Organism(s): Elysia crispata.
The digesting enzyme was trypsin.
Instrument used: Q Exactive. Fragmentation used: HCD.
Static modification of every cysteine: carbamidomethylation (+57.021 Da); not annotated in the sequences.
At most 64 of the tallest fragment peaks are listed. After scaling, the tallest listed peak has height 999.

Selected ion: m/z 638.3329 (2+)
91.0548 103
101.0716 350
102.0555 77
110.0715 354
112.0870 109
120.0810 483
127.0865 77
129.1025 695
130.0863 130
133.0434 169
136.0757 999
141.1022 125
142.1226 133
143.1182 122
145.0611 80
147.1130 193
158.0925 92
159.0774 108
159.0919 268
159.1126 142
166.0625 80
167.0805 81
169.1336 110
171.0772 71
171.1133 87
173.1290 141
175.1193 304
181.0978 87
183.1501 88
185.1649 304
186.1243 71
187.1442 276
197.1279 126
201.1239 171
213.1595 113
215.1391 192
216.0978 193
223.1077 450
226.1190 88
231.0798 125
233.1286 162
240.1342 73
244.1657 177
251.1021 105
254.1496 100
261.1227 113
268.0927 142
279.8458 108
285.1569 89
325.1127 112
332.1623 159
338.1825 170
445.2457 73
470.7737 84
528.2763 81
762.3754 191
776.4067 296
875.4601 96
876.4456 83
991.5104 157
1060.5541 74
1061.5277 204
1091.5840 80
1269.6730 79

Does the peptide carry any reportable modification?
No modifications to list.

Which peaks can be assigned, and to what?
129.1025 [y1-H2O+]; 187.1442 [a2+]; 159.0919 [W immonium]; 1061.5277 [y10+]; 147.1130 [y1+]; 215.1391 [b2+]; 762.3754 [y7+]; 244.1657 [y2+]; 130.0863 [y1-NH3+]; 197.1279 [b2-H2O+]; 254.1496 [b3-H2O+]; 875.4601 [y8+]; 102.0555 [E immonium]

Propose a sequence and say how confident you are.
LTGELSGWTSPK - very strong, 99%

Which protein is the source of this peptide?
Aconitate hydratase, mitochondrial (RRG08_027664, A0AAE1CJ58), residues 237 to 248.